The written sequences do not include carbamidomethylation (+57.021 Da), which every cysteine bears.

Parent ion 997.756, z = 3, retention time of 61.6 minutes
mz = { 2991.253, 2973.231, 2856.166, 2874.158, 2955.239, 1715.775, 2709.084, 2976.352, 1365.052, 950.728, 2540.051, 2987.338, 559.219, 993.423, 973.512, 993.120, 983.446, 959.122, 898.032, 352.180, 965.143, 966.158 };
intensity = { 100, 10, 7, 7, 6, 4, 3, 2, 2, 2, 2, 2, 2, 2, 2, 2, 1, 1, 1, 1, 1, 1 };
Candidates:
1. SGCNGDSGGPLNCPTEDGGWQVHGVTSFV | 0.60
Precursor neutral mass: 2990.246 Da
Annotated peaks: y3 at 352.180, y9 at 973.512, y16 at 1715.775, b27-18 at 2709.084, b28-18 at 2856.166, b28 at 2874.158, prec at 2991.253

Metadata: Protein cleavage by trypsin.